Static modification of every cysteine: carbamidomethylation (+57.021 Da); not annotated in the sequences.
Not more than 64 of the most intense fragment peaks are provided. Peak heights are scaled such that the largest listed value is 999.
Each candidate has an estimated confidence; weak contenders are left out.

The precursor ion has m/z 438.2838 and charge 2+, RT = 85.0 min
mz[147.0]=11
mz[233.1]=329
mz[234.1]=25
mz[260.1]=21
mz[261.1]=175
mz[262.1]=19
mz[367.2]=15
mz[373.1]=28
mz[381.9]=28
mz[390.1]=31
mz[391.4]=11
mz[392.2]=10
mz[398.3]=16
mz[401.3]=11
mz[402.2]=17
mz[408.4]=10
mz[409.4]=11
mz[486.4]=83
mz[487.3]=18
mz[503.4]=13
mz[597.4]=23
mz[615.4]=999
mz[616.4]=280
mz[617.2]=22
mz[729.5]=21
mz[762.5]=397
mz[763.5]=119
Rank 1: IFEILLK
Conf.: 99%
Modified residues: none | Formula: C44H74N8O10 | Monoisotopic mass: 874.5528 Da | Mass error: +0.3 ppm | Share of listed intensity explained: 82% | Backbone bonds with an ion: 5 of 6 | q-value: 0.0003 | Protein: Uncharacterized protein (mhp438, Q600L7) | Position in protein: 121-127 | Measured neutral mass: 874.553 Da
Ions assigned:
* 233.1 = a2
* 260.1 = y2
* 261.1 = b2
* 381.9 = y6(2+)
* 390.1 = b3
* 486.4 = y4
* 487.3 = y4 iso1
* 597.4 = y5-H2O
* 615.4 = y5
* 729.5 = b6
* 762.5 = y6
* 763.5 = y6 iso1

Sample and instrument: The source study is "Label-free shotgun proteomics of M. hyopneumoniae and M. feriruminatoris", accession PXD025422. Species in the dataset: Mesomycoplasma hyopneumoniae 232 and Mycoplasma feriruminatoris. Sample details: strain: 232; material: cells; medium: Hayflick medium without glucose with 0.5% sodium pyruvate; time: 48 h growth. Proteolysis: trypsin. Fragmentation by CID; spectra measured on LTQ Orbitrap Velos. Expect fragment mass errors of up to 0.5 m/z.